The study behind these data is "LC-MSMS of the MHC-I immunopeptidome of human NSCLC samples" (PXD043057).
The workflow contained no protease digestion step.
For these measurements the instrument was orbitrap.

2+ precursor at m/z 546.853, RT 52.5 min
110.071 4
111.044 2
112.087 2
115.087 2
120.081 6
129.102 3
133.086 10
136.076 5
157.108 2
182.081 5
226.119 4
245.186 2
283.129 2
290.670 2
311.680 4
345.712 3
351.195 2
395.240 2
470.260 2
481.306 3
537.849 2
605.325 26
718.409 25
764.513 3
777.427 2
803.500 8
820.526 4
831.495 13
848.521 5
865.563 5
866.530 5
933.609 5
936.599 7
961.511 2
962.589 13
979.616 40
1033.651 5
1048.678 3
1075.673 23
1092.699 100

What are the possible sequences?
RATHRLLLL
Conf.: 99%
Close rivals: nothing close

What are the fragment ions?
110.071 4 H immonium
111.044 2 unassigned
112.087 2 R-NH3 immonium
115.087 2 unassigned
120.081 6 unassigned
129.102 3 unassigned
133.086 10 unassigned
136.076 5 unassigned
157.108 2 unassigned
182.081 5 unassigned
226.119 4 unassigned
245.186 2 y(2)
283.129 2 unassigned
290.670 2 unassigned
311.680 4 b(5)++
345.712 3 unassigned
351.195 2 unassigned
395.240 2 unassigned
470.260 2 unassigned
481.306 3 b(8)++
537.849 2 p-H2O++
605.325 26 b(5)-NH3
718.409 25 b(6)-NH3
764.513 3 y(6)
777.427 2 unassigned
803.500 8 unassigned
820.526 4 a(7)
831.495 13 b(7)-NH3
848.521 5 b(7)
865.563 5 y(7)
866.530 5 unassigned
933.609 5 unassigned
936.599 7 y(8)
961.511 2 unassigned
962.589 13 unassigned
979.616 40 unassigned
1033.651 5 unassigned
1048.678 3 unassigned
1075.673 23 unassigned
1092.699 100 p